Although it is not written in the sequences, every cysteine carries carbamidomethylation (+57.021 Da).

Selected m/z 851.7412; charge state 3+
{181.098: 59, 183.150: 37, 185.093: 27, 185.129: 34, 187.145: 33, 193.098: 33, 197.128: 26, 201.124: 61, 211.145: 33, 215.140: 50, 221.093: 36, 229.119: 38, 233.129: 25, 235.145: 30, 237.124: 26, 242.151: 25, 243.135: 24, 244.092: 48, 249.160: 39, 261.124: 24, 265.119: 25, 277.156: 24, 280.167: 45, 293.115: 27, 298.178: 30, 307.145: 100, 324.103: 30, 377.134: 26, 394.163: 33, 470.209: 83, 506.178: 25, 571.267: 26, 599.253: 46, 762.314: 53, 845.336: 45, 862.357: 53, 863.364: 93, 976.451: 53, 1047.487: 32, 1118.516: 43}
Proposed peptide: MMNEWGLPTVYIAALTYEYCK (99%)
Modifications: only the fixed ones | Chemical formula: C117H173N25O33S3 | Calculated monoisotopic mass: 2552.1790 Da | Precursor mass error: +8.9 ppm | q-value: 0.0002 | From protein: Glutamate synthase (NADPH) large chain (KsCSTR_11170, Q1PYI0) | Protein positions: 346-366 | Taxon: Kuenenia stuttgartiensis | Residues whose order the peaks leave open: M1-N3, W5-L7, P8-I12, C20-K21
Annotated peaks: [(307.145, "y2"), (470.209, "y3"), (599.253, "y4"), (762.314, "y5"), (863.364, "y6"), (976.451, "y7"), (1047.487, "y8"), (1118.516, "y9"), (377.134, "b3"), (506.178, "b4"), (862.357, "b7"), (845.336, "b7-NH3"), (183.150, "int LP-CO"), (185.129, "int IA"), (187.145, "int LT-CO"), (197.128, "int LT-H2O"), (201.124, "int TV"), (211.145, "int LP"), (215.140, "int LT"), (237.124, "int TY-CO"), (244.092, "int NE"), (249.160, "int YI-CO"), (265.119, "int TY"), (277.156, "int YI"), (280.167, "int PTV-H2O"), (293.115, "int YE"), (298.178, "int PTV"), (324.103, "int YC"), (394.163, "int TYE")]

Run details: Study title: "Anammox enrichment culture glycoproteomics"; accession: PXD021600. Species listed for the study: Candidatus Kuenenia stuttgartensis and Candidatus Brocadia sapporoensis. The protease here was trypsin. Instrument: Q Exactive; fragmentation: HCD.